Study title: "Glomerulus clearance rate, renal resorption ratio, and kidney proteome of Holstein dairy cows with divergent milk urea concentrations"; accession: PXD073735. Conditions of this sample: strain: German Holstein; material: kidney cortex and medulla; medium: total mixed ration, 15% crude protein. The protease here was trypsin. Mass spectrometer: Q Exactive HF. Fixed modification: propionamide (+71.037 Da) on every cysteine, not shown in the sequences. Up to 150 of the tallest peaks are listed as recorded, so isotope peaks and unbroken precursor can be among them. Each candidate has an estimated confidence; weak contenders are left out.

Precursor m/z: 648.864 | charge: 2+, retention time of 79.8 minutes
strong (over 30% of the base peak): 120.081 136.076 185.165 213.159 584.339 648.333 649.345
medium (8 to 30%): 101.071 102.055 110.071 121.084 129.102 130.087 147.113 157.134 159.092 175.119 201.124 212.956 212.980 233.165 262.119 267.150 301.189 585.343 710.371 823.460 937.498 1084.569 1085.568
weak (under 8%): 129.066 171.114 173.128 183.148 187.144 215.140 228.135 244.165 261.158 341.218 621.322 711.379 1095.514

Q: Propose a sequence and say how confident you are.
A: VLFNITFDSIK
ID confidence: confident

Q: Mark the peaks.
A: 147.113 (y1+) | 710.371 (y6+) | 823.460 (y7+) | 937.498 (y8+) | 1084.569 (y9+) | 213.159 (b2+) | 129.102 (y1-H2O+) | 130.087 (y1-NH3+) | 185.165 (a2+) | 173.128 (internal SI-CO) | 187.144 (internal IT-CO) | 201.124 (internal SI) | 215.140 (internal IT) | 228.135 (internal NI) | 233.165 (internal LF-CO) | 261.158 (internal LF) | 262.119 (internal FN) | 120.081 (Imm-F) | 121.084 (Imm-F isotope) | 711.379 (y6+ isotope) | 1085.568 (y9+ isotope)